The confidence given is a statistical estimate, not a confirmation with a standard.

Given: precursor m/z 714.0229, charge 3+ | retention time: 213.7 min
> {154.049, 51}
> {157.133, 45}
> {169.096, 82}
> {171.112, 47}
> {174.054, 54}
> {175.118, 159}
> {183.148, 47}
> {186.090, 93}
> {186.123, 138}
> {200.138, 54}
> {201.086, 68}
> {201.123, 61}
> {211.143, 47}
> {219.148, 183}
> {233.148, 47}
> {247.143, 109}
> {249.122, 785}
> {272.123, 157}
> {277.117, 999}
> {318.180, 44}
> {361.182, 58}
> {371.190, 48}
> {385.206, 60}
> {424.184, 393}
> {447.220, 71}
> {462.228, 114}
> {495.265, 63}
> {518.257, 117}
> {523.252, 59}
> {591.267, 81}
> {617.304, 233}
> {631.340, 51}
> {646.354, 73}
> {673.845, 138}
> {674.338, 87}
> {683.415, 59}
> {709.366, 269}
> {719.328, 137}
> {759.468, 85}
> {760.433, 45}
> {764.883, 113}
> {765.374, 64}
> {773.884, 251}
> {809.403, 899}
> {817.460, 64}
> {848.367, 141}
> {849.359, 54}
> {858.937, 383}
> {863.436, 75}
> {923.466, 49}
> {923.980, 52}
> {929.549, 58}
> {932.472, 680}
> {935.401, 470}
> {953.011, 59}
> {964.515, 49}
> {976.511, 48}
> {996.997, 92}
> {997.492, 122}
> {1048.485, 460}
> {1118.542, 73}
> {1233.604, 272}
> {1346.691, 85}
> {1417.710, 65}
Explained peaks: 175.118: y1, 361.182: y3, 462.228: y4, 591.267: y5, 719.328: y6, 848.367: y7, 935.401: y8, 1048.485: y9, 1233.604: y10, 617.304: y10^2+, 1346.691: y11, 673.845: y11^2+, 1417.710: y12, 709.366: y12^2+, 773.884: y13^2+, 809.403: y14^2+, 858.937: y15^2+, 932.472: y16^2+, 996.997: y17^2+, 277.117: b2, 424.184: b3, 523.252: b4, 764.883: y13-H2O^2+, 765.374: y13-NH3^2+, 923.466: y16-H2O^2+, 249.122: a2, 171.112: internal VA, 201.086: internal AE, 201.123: internal LS, 219.148: internal FV-CO, 247.143: internal FV, 272.123: internal AEA, 318.180: internal FVA, 371.190: internal VAEA, 385.206: internal AEAI, 447.220: internal EFVA, 997.492: y17^2+ M+1
Call: FEFVAEAIK(cam)LSEQETGER - 90%
PTMs: carbamidomethylation on K9; Elemental formula: C94H146N24O33; Calculated mass: 2139.0484 Da; Intensity explained: 83%; Order not fixed by the main ion series: G16-E17

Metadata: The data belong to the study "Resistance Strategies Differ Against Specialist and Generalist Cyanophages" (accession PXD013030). Conditions of this sample: organism: Synechococcus; treatment: cyanophage infection. Digestion of the proteins employed trypsin. The measurements used Q Exactive as the mass spectrometer and HCD for fragmentation.